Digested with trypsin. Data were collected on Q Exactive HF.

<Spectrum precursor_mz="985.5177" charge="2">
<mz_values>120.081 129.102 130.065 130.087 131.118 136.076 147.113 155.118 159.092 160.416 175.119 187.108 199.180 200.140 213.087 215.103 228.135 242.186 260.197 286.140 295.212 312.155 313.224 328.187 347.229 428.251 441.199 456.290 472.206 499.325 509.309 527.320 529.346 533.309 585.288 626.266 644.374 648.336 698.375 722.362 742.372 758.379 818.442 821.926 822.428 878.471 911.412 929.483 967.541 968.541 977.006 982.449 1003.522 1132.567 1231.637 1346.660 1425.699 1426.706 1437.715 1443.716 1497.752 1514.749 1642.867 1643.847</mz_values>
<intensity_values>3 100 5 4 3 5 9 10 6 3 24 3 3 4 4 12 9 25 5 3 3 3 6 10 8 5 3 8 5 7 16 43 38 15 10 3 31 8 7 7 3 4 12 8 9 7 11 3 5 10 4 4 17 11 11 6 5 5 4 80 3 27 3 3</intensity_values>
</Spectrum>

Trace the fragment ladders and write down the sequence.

With m/z 985.5177 and charge 2+, the precursor has a neutral mass of 1969.021 Da.

We read the y series from the C-terminus, starting from water plus a proton (19.018):
y1 147.113: +128.095 = K
y2 260.197: +113.084 = L/I
y3 347.229: +87.032 = S
y4 533.309: +186.080 = W
y5 648.336: +115.027 = D
y7 818.442: +170.106 = possibly A + V, or G + L/I
y9 1003.522: +185.080 = possibly A + N, or G + Q
y10 1132.567: +129.045 = E
y11 1231.637: +99.070 = V
y12 1346.660: +115.023 = D
y13 1443.716: +97.056 = P
y14 1514.749: +71.033 = A
What remains between the final y ion and the whole peptide (MH+)? 455.28 = residues not identified by this step

b fragments, read from the N-terminus, starting with one proton (1.007):
b2 215.103: +214.096 = possibly D + V
b3 328.187: +113.084 = L/I
b5 527.320: +199.133 = possibly A + K
b? 1437.715: +910.395 = residues not identified by this step

Given the precursor mass, the b ion at 328.187 and the y ion at 1514.749 break bonds that are 128.10 apart: K

These steps get as far as <214.096>LKAPDVE<185.080><170.106>DWSLK, leaving the gaps open. Mass does not tell L from I, so L stands for either.

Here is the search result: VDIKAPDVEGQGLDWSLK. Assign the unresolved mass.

VD weighs 214.095, for the gap of 214.096.
GQ weighs 185.080, for the gap of 185.080.
GL weighs 170.106, for the gap of 170.106.
The whole peptide comes to 1969.016 Da, against 1969.021 measured.

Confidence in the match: 0.99
Assignments:
129.102 y_1-H2O
130.087 y_1-NH3
147.113 y_1
159.092 imm W
187.108 a_2
200.140 KA internal
213.087 PD internal
215.103 b_2
242.186 y_2-H2O
260.197 y_2
286.140 VEG internal
312.155 PDV internal
313.224 IKA internal
328.187 b_3
347.229 y_3
428.251 DIKA internal
441.199 PDVE internal
499.325 a_5
509.309 b_5-H2O
527.320 b_5
533.309 y_4
648.336 y_5
722.362 y_13^2
818.442 y_7
821.926 y_15^2
822.428 y_15^2 13C
878.471 y_16^2
929.483 y_8-NH3
977.006 precursor-NH3^2
1003.522 y_9
1132.567 y_10
1231.637 y_11
1346.660 y_12
1425.699 y_13-H2O
1426.706 y_13-H2O 13C
1437.715 b_14
1443.716 y_13
1514.749 y_14